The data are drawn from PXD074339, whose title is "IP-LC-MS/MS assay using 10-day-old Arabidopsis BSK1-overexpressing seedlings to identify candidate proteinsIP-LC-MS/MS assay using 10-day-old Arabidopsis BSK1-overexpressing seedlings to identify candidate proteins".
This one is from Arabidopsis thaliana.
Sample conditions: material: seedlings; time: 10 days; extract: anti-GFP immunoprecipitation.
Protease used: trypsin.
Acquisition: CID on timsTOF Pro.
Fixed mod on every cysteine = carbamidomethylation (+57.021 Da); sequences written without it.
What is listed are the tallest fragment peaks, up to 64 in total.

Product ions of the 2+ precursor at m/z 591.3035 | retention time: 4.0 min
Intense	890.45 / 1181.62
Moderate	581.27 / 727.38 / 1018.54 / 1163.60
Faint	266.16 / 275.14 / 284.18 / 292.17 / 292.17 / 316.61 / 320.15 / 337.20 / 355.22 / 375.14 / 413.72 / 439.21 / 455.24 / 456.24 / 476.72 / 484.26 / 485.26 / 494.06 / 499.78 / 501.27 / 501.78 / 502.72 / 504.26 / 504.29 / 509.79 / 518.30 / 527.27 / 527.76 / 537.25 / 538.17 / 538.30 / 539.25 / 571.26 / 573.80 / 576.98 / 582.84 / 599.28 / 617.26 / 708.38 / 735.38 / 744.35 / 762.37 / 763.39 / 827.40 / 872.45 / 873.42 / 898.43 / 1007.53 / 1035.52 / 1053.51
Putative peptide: YKYKDEAHK (almost certain, 99%)
Mods: none | Elemental formula: C54H80N14O16 | Monoisotopic mass: 1180.5877 Da | Matched intensity: 31% | Organism: Arabidopsis thaliana | Precursor neutral mass: 1180.592 Da
Peak identities: 266.16 [y2-H2O]; 275.14 [b2-NH3]; 292.17 [b2]; 484.26 [y4]; 581.27 [y5-H2O]; 599.28 [y5]; 727.38 [y6]; 827.40 [b6]; 873.42 [y7-NH3]; 890.45 [y7]; 898.43 [b7]; 1018.54 [y8]